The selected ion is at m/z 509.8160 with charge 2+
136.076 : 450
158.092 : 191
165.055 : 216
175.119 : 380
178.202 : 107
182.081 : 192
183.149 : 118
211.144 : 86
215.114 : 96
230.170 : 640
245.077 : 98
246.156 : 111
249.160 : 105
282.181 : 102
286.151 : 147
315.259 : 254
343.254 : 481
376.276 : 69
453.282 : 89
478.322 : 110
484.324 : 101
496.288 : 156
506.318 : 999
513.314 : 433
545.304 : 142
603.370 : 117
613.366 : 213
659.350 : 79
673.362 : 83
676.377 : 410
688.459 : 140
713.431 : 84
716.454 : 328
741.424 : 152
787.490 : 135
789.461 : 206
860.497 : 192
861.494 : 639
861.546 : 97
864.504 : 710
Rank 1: (tmt)-LYPIAGR
Match confidence: firm, 99%
Competing matches: none close
PTMs: a TMT 6/10/11-plex tag on the N-terminus
Elemental formula: C45[13C]4H80N11[15N]O11
Theoretical neutral mass: 1017.6174 Da
Bonds covered: 6 of 6
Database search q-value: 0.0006
Residues the ladder does not order: none
Peak identities: 506.32 = b2+ | 230.17 = tag ion | 343.25 = b1+ | 136.08 = imm Y | 513.31 = y5+ | 676.38 = y6+ | 175.12 = y1+ | 716.45 = b4+ | 315.26 = a1+ | 158.09 = y1-NH3+ | 496.29 = y5-NH3+ | 286.15 = y3-NH3+ | 688.46 = a4+ | 787.49 = b5+ | 183.15 = int PI-CO | 603.37 = b3+ | 478.32 = a2+ | 282.18 = int PIA | 215.11 = y2-NH3+ | 211.14 = int PI | 659.35 = y6-NH3+

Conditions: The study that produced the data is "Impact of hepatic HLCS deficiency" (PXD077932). The sample was obtained from Mus musculus. Experimental condition: run type: fraction series; material: liver; genotype: Hlcs floxed; time: 24 h fasted; tmt mix: eGFP-injected control and iCre-injected Hlcs liver knockout; fraction: 9. Digestion enzyme: trypsin. Recorded with HCD fragmentation (instrument: Orbitrap Fusion Lumos).